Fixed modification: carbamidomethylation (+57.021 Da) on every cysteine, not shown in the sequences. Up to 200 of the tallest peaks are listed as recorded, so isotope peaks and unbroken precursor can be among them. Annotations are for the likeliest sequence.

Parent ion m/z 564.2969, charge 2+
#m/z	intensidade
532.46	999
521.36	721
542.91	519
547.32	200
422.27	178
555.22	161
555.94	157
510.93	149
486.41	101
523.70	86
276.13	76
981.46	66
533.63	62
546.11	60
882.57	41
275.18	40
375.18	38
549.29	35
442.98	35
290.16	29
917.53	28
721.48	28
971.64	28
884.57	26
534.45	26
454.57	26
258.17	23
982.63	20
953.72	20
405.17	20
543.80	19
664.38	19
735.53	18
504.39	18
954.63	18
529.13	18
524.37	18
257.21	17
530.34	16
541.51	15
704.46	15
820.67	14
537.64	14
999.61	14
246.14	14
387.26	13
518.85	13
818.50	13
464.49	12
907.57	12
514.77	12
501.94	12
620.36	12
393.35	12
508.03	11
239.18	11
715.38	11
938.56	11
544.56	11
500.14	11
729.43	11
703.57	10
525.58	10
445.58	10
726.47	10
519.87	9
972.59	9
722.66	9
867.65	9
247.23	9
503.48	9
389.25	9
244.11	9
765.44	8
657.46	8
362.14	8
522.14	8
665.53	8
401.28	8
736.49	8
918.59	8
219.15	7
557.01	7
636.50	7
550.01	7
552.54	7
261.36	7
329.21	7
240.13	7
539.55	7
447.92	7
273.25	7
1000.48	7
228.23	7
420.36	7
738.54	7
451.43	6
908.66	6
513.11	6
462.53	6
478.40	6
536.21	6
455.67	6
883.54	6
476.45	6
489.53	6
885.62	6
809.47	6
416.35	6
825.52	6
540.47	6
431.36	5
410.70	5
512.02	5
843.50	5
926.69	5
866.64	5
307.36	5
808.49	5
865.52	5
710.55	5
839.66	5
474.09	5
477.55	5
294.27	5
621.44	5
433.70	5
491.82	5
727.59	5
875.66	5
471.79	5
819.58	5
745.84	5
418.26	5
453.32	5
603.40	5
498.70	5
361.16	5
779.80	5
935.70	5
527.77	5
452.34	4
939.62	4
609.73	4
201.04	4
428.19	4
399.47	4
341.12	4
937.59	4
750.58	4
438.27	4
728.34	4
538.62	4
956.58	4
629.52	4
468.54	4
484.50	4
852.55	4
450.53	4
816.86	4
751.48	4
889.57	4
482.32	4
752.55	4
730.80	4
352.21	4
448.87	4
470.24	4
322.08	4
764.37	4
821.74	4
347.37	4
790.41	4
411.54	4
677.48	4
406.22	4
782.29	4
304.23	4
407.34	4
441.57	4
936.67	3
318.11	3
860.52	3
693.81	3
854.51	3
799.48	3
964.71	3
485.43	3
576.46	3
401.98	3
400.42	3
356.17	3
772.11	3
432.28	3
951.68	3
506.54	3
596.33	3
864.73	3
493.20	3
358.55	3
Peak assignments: 721.48: y(6); 884.57: y(7); 442.98: y(7)++; 971.64: y(8); 486.41: y(8)++; 882.57: b(7); 981.46: b(8); 375.18: y(3)-H2O; 555.22: p-H2O++; 722.66: y(6) isotope; 883.54: b(7) isotope; 885.62: y(7) isotope; 972.59: y(8) isotope; 982.63: b(8) isotope
Candidates:
- [Carbamyl]-LSYTRAM[Oxidation]VK	40%

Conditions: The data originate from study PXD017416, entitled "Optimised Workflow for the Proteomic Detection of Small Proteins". The sample analysed here came from Bacillus subtilis subsp. subtilis str. 168. The sample: strain: 168 trp+; material: cells; extract: Lys-C digest; method: LTQ Orbitrap Elite, CID. Fragmentation mode: CID. Fragment m/z values are accurate only to about 0.5.